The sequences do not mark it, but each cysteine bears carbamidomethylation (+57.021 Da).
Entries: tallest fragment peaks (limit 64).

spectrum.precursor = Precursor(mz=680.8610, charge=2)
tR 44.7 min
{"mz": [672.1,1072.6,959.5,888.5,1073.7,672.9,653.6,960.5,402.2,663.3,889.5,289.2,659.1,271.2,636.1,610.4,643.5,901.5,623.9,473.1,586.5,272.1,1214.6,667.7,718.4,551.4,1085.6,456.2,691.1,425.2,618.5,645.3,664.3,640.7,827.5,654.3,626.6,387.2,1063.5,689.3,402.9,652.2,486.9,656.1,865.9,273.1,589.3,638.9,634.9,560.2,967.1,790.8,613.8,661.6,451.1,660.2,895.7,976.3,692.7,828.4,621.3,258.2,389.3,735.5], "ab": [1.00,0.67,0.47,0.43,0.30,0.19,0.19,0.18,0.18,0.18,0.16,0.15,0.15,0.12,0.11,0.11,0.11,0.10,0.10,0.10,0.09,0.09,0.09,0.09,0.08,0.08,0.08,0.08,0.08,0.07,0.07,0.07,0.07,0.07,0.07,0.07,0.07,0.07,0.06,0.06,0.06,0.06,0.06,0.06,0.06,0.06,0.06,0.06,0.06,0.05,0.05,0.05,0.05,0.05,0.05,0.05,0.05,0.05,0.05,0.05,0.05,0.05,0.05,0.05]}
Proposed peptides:
#1 CKLAGLEEALQ(deam)K: 99%
PTMs: deamidation on Q11 | Chemical formula: C58H101N15O20S | Monoisotopic mass: 1359.7068 Da | Precursor mass error: +0.5 ppm | Explained intensity: 57% | Protein: Keratin 86 (KRT86, A0A8I3PVG1) | Protein positions: 385-396 | Protein's organism: Canis lupus
Peaks accounted for: y2-H2O = 258.2, b2-H2O = 271.2, b2 = 289.2, y3 = 389.3, b3 = 402.2, b4-NH3 = 456.2, b4 = 473.1, y5 = 589.3, b6 = 643.5, parent-H2O^2 = 672.1, y6 = 718.4, y8 = 888.5, y8 13C = 889.5, b8 = 901.5, y9 = 959.5, y9 13C = 960.5, y10 = 1072.6, y10 13C = 1073.7, b10 = 1085.6, b11 = 1214.6

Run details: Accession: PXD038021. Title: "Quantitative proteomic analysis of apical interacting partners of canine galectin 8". The sample is from Canis lupus familiaris. Apical surface biotinylation, GST-galectin 8 incubation, two-step affinity purification, SDS-PAGE with silver stain, band excision, in-gel tryptic digestion, LC-MS/MS on LTQ-Orbitrap Elite. The sample: treatment: GST-galectin 8 pull-down; extract: apical biotinylation and two-step affinity purification. Proteolysis was carried out with trypsin. Tandem mass spectra were obtained on LTQ Orbitrap Elite by means of CID fragmentation. Fragment masses are of low resolution, good to about 0.5 m/z.